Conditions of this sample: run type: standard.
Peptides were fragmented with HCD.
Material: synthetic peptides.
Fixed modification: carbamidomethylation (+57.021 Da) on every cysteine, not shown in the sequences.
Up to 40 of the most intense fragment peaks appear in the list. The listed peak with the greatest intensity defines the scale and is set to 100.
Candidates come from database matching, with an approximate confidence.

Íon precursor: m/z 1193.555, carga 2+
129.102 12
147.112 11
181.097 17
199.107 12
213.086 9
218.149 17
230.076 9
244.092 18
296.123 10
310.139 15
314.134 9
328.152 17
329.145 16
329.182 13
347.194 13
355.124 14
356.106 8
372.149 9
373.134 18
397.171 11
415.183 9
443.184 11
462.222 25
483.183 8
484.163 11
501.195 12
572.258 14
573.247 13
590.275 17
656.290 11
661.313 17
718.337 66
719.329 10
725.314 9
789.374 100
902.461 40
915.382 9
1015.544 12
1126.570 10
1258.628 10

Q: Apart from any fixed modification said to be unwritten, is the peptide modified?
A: None to report.

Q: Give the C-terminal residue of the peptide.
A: Lysine, K.

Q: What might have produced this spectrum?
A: VNDPTESQQEDQLIAGAQDEAK, 99%

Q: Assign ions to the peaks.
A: {"y1-H2O": 129.102, "y1": 147.112, "internal PT-H2O": 181.097, "internal PT": 199.107, "internal DP": 213.086, "y2": 218.149, "internal ND": 230.076, "internal DQ": 244.092, "internal DPT-H2O": 296.123, "internal PTE-H2O": 310.139, "internal DPT": 314.134, "internal PTE": 328.152, "b3": 329.145, "y3-H2O": 329.182, "y3": 347.194, "internal QED-H2O": 355.124, "internal GAQD": 372.149, "internal QED": 373.134, "internal PTES": 415.183, "y4": 462.222, "internal QQED": 501.195, "y5-H2O": 572.258, "y5-NH3": 573.247, "y5": 590.275, "b6": 656.290, "y6": 661.313, "y7": 718.337, "b7-H2O": 725.314, "y8": 789.374, "y9": 902.461, "y10": 1015.544, "y11-NH3": 1126.570, "y12": 1258.628}

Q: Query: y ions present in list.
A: y1, y2, y3, y4, y5, y6, y7, y8, y9, y10 and y12.